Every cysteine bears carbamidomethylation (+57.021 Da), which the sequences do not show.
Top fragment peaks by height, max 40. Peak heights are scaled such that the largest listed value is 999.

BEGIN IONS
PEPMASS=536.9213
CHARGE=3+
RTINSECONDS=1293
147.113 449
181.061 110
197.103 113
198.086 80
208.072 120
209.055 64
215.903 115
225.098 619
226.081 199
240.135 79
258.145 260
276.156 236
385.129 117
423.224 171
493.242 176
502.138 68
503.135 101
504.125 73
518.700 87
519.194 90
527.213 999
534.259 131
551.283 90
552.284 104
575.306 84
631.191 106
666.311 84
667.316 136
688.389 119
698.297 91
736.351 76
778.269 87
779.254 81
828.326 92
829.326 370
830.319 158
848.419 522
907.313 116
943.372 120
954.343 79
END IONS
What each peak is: y7++ at 423.224; y12++ at 736.351
Sequence: HEERPDEHGYIAR (60%)
Precursor neutral mass: 1607.742 Da
Likely also present: SHCIAEVEK/2 at m/z 536.76, with y1+ at 147.113; b2+ at 225.098; y2+ at 276.156; b3+ at 385.129; y5+ at 575.306; y6+ at 688.389; b6+ at 698.297; y7+ at 848.419

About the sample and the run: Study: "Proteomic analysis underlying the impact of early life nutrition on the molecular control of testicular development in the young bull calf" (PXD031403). The sample derives from Bos taurus. Experimental condition: material: testes parenchyma. Cleavage enzyme: trypsin. Which instrument and fragmentation? Q Exactive and HCD.